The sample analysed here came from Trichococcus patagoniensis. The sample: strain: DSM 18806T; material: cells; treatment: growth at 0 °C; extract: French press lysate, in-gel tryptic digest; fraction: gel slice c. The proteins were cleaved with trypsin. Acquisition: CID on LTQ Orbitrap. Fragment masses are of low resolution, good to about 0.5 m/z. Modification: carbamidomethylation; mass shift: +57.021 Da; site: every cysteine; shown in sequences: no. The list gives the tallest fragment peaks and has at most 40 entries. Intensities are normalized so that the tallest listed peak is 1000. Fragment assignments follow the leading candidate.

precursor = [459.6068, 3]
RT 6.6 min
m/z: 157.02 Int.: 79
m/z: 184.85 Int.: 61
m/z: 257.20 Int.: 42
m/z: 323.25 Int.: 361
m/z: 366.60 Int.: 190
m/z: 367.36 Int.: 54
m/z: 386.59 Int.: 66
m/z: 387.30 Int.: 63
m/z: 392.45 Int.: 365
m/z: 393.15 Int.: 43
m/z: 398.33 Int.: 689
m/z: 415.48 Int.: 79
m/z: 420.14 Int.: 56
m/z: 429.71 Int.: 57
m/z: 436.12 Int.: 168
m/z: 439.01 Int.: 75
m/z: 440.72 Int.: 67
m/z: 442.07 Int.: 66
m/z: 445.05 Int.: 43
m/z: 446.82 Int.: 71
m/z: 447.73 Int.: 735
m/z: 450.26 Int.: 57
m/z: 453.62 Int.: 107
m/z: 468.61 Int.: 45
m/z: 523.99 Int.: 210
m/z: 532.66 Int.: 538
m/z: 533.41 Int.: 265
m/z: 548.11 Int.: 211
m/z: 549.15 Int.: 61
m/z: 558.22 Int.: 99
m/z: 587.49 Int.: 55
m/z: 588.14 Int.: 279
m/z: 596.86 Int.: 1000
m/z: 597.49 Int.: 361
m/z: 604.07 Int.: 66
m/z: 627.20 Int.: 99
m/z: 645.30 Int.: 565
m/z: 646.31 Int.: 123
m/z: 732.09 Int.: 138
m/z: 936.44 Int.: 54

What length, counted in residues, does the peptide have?
12 residues.

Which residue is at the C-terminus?
Arginine (R).

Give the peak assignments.
y5 at 548.11 | y6 at 645.30 | y6²⁺ at 323.25 | y7²⁺ at 387.30 | y8 at 936.44 | y8²⁺ at 468.61 | y9²⁺ at 532.66 | y10²⁺ at 596.86 | y10³⁺ at 398.33 | y11³⁺ at 436.12 | b2 at 184.85 | b5 at 604.07 | b6 at 732.09 | b6²⁺ at 366.60 | b7²⁺ at 415.48 | y6-H2O at 627.20 | y9-H2O²⁺ or y9-NH3²⁺ at 523.99 | y10-H2O²⁺ or y10-NH3²⁺ at 588.14 | p-H2O³⁺ at 453.62 | y5+i at 549.15 | y6+i at 646.31

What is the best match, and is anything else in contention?
* AIKKYKPTTNGR (very high)

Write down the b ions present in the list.
b2, b5, b6 and b7.

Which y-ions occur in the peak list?
y5, y6, y7, y8, y9, y10 and y11.

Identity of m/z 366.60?
Ion: b6²⁺. m/z: 366.60. Corresponds to the first 6 residues (AIKKYK), charge 2+.

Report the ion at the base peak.
m/z: 596.86 | Ion: y10²⁺ | Description: the last 10 residues (KKYKPTTNGR), charge 2+